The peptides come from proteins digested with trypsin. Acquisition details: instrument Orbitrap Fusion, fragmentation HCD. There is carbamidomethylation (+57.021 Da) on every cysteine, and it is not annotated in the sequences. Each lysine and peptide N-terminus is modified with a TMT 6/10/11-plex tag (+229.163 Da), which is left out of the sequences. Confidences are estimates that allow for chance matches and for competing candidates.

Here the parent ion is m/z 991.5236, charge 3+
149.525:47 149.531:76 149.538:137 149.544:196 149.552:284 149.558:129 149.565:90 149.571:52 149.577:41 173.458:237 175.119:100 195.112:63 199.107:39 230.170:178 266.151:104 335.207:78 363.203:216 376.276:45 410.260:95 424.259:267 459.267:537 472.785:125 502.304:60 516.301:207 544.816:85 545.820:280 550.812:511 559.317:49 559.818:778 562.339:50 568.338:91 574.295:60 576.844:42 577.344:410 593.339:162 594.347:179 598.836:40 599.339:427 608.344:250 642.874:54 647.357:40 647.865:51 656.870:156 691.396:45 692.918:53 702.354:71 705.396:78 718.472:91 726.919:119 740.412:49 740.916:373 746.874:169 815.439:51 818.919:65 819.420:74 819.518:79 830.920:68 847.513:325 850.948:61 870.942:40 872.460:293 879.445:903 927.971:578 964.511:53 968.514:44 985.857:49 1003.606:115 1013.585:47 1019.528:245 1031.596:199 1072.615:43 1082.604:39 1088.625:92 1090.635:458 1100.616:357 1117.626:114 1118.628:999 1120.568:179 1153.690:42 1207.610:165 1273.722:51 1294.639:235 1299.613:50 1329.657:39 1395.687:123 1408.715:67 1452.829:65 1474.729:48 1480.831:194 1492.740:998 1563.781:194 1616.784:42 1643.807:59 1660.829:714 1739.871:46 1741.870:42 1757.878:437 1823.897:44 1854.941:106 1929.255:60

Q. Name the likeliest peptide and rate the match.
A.
1. MKEPSSPPPAPTSSTFGLQDGNLR, 0.99

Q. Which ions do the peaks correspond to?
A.
175.119  y1
195.112  int. PP
199.107  int. PT
230.170  intact tag
266.151  int. PPA
363.203  int. PPPA
424.259  b3²⁺
459.267  y4
472.785  b4²⁺
516.301  b5²⁺
550.812  b6-H2O²⁺
559.818  b6²⁺
574.295  y5
599.339  b7-H2O²⁺
608.344  b7²⁺
647.865  b8-H2O²⁺
656.870  b8²⁺
702.354  y6
705.396  b9²⁺
718.472  b2
740.916  b10²⁺
746.874  y14²⁺
815.439  y7
819.518  a3
830.920  y16²⁺
847.513  b3
872.460  y8
879.445  y17²⁺
927.971  y18²⁺
968.514  b15-H2O²⁺
985.857  prec-NH3³⁺
1003.606  a5
1013.585  b5-H2O
1019.528  y9
1031.596  b5
1090.635  a6
1100.616  b6-H2O
1118.628  b6
1120.568  y10
1207.610  y11
1294.639  y12
1395.687  y13
1452.829  a10
1474.729  y14-H2O
1480.831  b10
1492.740  y14
1563.781  y15
1643.807  y16-NH3
1660.829  y16
1739.871  y17-H2O
1757.878  y17
1854.941  y18

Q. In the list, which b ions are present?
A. b2, b3, b4, b5, b6, b7, b8, b9 and b10.

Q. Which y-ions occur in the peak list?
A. y1, y4, y5, y6, y7, y8, y9, y10, y11, y12, y13, y14, y15, y16, y17 and y18.